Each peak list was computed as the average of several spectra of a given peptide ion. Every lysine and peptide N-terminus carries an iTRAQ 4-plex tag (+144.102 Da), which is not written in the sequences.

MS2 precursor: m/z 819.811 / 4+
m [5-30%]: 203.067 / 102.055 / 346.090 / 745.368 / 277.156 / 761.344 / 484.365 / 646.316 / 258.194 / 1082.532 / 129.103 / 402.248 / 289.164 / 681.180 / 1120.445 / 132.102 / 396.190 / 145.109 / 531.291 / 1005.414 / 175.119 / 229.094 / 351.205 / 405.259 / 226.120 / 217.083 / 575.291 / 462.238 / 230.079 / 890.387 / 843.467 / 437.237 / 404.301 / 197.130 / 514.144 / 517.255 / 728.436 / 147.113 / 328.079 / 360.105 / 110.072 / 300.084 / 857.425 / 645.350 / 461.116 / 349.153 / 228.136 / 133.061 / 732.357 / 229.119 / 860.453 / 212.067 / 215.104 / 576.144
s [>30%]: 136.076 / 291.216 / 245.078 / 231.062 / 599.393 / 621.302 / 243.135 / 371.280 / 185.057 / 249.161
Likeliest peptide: IILDEDDDDDDDDDDDYDDEDDEINR
Confidence: firm, 99%
Other possibilities: none in contention
PTMs: only the fixed ones
Elemental formula: C126[13C]3H186N31[15N]O68
Monoisotopic mass: 3275.2151 Da
Intensity explained: 40%
Peak labels: y1 175.119, y2 289.164, y3 402.248, y4 531.291, y5 646.316, y6 761.344, y7 890.387, y8 1005.414, y9 1120.445, b1 258.194, b2 371.280, b3 484.365, b4 599.393, b5 728.436, b6 843.467, int(DDD) 346.090, int(DED) 360.105, int(DDDD) 461.116, imm. E 102.055, imm. Y 136.076, intact tag 145.109

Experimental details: Organism: Plasmodium falciparum. Fragmentation used: HCD.